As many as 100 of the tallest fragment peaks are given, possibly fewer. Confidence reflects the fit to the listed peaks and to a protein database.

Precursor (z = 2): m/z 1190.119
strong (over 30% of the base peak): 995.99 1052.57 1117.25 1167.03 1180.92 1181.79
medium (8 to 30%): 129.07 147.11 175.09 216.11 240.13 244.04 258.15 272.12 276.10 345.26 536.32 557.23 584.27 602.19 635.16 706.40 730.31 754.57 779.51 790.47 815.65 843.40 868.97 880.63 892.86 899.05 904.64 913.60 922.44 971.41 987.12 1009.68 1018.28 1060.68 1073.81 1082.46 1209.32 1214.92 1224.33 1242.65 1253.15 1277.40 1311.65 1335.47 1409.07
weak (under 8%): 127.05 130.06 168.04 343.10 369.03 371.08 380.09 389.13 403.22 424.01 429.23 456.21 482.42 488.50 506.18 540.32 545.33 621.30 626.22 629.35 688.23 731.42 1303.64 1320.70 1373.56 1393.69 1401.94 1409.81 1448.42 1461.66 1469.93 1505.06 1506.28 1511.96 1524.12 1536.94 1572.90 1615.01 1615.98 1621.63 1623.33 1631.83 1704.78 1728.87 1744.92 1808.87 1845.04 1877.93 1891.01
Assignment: TNEKEQLQGLNDRFAVFIEK - 99%
PTMs: none
Molecular formula: C105H167N29O34
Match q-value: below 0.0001
Protein: Alpha-internexin (Ina, P46660)
Residues: 92-111
Protein's organism: Mus musculus
Neutral mass: 2378.223 Da
Stretches of unproven order: T1-N2, K4-E5, G9-D12, R13-F14
Peak assignments: 1180.92: precursor-18^2+ | 1117.25: b19^2+ | 1052.57: b18^2+ | 995.99: b17^2+ | 536.32: y4 | 1018.28: y17^2+ | 1082.46: y18^2+ | 843.40: b7 | 1009.68: y8 | 1073.81: y18-18^2+ | 880.63: y15-18^2+ | 922.44: b16^2+ | 345.26: b3 | 971.41: b8 | 602.19: b5 | 635.16: y5 | 730.31: b6 | 258.15: y2-18 | 129.07: y1-18 | 216.11: b2 | 706.40: y6 | 276.10: y2 | 584.27: b5-18 | 147.11: y1 | 731.42: b6 M+1 | 389.13: y3 | 456.21: b4-17 | 1536.94: y13 | 1744.92: b15

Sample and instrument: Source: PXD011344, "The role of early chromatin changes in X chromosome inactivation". organism=Mus musculus. The sample: strain: TX1072 female embryonic stem cell line or derived clone; material: embryonic stem cell nuclear extract; extract: anti-FLAG immunoprecipitation, on-bead digest. Proteins were subjected to digestion with trypsin. Spectra were recorded on Orbitrap Fusion using HCD fragmentation. Fragment tolerance: 0.5 m/z.